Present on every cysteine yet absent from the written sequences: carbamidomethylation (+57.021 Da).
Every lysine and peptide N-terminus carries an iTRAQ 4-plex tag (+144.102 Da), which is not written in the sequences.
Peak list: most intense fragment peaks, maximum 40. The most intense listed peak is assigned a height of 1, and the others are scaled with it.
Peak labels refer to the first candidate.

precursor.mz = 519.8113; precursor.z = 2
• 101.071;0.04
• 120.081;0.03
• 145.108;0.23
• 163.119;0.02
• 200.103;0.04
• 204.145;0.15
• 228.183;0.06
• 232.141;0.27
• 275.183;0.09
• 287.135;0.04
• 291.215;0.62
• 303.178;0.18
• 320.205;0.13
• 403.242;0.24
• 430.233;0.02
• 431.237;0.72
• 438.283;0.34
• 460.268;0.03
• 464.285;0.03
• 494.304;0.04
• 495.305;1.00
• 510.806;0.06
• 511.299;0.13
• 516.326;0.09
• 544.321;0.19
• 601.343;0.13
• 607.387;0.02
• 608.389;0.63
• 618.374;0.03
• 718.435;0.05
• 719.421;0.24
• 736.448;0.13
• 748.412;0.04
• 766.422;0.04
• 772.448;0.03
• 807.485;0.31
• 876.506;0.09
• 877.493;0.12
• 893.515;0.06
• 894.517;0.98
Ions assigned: 495.305 (y(3)); 431.237 (b(3)); 608.389 (y(4)); 291.215 (y(1)); 438.283 (y(2)); 807.485 (y(6)); 232.141 (b(1)); 719.421 (y(5)-NH3); 403.242 (a(3)); 145.108 (whole tag); 544.321 (b(4)); 303.178 (b(2)); 204.145 (a(1)); 736.448 (y(5)); 601.343 (b(5)); 511.299 (prec-NH3²⁺); 516.326 (a(4)); 275.183 (a(2)); 510.806 (prec-H2O²⁺); 748.412 (b(6)); 200.103 (int. AQ); 101.071 (immonium Q); 120.081 (immonium F)
Leading candidate: SAQLGFK [99%]
Mods: only the fixed ones; Monoisotopic mass: 1037.6113 Da; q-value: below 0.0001; Source protein: Dihydrolipoyl dehydrogenase, mitochondrial (Dld, O08749); Position in protein: 60-66; Organism: Mus musculus; Stretches of unproven order: none

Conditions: Sampled organism(s): Mus musculus. Conditions of this sample: material: sperm; itraq mix: Cmtm4 knockout and wild type. Digestion protease: trypsin. Instrument used: Q Exactive.